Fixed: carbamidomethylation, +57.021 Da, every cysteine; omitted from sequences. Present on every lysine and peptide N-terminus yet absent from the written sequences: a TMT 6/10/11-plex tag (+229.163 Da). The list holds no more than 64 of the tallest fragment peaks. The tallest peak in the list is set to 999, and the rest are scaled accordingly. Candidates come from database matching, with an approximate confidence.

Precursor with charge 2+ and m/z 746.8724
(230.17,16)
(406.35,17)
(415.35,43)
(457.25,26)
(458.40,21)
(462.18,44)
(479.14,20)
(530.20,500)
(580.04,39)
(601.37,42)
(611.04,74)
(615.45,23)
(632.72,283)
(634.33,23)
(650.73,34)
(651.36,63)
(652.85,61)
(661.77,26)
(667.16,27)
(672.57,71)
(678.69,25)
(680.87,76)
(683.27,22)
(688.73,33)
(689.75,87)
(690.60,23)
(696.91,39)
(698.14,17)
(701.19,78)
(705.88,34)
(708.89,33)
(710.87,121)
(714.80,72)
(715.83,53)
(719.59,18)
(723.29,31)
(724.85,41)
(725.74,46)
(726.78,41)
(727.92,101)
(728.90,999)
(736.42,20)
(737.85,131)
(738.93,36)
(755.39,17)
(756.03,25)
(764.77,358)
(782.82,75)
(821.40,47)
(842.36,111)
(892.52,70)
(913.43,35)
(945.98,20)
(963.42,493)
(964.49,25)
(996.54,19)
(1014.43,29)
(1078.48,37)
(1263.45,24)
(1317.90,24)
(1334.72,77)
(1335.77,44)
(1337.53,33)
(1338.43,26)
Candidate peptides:
- GQDAAGIATCGSR (prob. 0.99)
PTMs: only the fixed ones; Formula: C56[13C]4H102N19[15N]O22S; Monoisotopic mass: 1491.7303 Da; Precursor error: -0.0 ppm; Explained intensity: 40%; Precursor neutral mass: 1491.730 Da; Stretches of unproven order: G1-Q2, C10-R13
Matched peaks:
(230.17,16) ?
(406.35,17) ?
(415.35,43) b2
(457.25,26) ?
(458.40,21) ?
(462.18,44) y4-NH3
(479.14,20) y4
(530.20,500) b3
(580.04,39) ?
(601.37,42) b4
(611.04,74) ?
(615.45,23) ?
(632.72,283) ?
(634.33,23) y6-NH3
(650.73,34) ?
(651.36,63) y6
(652.85,61) ?
(661.77,26) ?
(667.16,27) ?
(672.57,71) ?
(678.69,25) ?
(680.87,76) ?
(683.27,22) ?
(688.73,33) ?
(689.75,87) ?
(690.60,23) ?
(696.91,39) ?
(698.14,17) ?
(701.19,78) ?
(705.88,34) ?
(708.89,33) ?
(710.87,121) ?
(714.80,72) ?
(715.83,53) ?
(719.59,18) ?
(723.29,31) ?
(724.85,41) ?
(725.74,46) ?
(726.78,41) ?
(727.92,101) ?
(728.90,999) ?
(736.42,20) ?
(737.85,131) precursor-H2O^2
(738.93,36) ?
(755.39,17) ?
(756.03,25) ?
(764.77,358) y7
(782.82,75) ?
(821.40,47) y8
(842.36,111) b7
(892.52,70) y9
(913.43,35) b8
(945.98,20) ?
(963.42,493) y10
(964.49,25) y10+i
(996.54,19) b9-H2O
(1014.43,29) b9
(1078.48,37) y11
(1263.45,24) ?
(1317.90,24) ?
(1334.72,77) ?
(1335.77,44) ?
(1337.53,33) ?
(1338.43,26) ?

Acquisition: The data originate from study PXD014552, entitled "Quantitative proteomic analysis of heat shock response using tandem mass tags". Sample species: Saccharomyces cerevisiae. Conditions of this sample: run type: fraction series; method: TMT 2-plex, multinotch SPS-MS3, Orbitrap Fusion; fraction: super-fraction 2. Low-resolution MS/MS; allow 0.5 m/z on fragment masses.